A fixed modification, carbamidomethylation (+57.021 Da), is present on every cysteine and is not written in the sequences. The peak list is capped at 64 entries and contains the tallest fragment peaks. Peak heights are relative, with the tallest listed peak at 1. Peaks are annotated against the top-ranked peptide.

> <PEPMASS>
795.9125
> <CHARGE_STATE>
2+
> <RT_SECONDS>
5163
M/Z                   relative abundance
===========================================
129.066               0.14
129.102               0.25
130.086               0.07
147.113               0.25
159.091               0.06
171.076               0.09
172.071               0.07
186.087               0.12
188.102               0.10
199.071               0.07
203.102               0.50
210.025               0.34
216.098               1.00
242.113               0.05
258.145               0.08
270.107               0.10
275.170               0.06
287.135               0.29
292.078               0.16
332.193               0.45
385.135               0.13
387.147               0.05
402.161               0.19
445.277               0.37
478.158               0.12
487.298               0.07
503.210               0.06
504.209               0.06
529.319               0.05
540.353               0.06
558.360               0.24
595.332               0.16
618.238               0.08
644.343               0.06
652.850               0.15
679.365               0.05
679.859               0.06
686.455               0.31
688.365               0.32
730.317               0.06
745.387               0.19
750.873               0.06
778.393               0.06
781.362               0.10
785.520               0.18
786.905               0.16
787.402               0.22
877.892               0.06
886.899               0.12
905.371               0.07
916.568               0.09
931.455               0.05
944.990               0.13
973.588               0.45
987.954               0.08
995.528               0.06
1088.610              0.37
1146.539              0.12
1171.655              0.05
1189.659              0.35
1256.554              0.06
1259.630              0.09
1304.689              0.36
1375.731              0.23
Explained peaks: y1 at 147.113 | y2 at 275.170 | y3 at 332.193 | y4 at 445.277 | y5 at 558.360 | y6 at 686.455 | y7 at 785.520 | y8 at 916.568 | y9 at 973.588 | y9^2+ at 487.298 | y10 at 1088.610 | y11 at 1189.659 | y11^2+ at 595.332 | y12 at 1304.689 | y12^2+ at 652.850 | y13 at 1375.731 | y13^2+ at 688.365 | y14^2+ at 745.387 | b2 at 216.098 | b3 at 287.135 | b4 at 402.161 | b5 at 503.210 | b6 at 618.238 | b9 at 905.371 | b11 at 1146.539 | b12 at 1259.630 | y1-H2O at 129.102 | y1-NH3 at 130.086 | y2-NH3 at 258.145 | y11-H2O at 1171.655 | y13-H2O^2+ at 679.365 | y13-NH3^2+ at 679.859 | b2-NH3 at 199.071 | b3-NH3 at 270.107 | b4-NH3 at 385.135 | a2 at 188.102 | precursor-H2O^2+ at 786.905 | precursor-NH3^2+ at 787.402 | NA internal at 186.087
Ranked matches:
* TNADTDGMVKILGQK (confidence 99%)
Modifications: none
Chemical formula: C66H115N19O24S
Error: +1.3 ppm
Bonds covered: 14 of 14
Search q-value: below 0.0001
Protein's organism: Homo sapiens
Measured neutral mass: 1589.810 Da
Stretches of unproven order: none

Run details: Organisms in this study: Homo sapiens and Mus musculus. Digestion enzyme: trypsin. The instrument used was Q Exactive.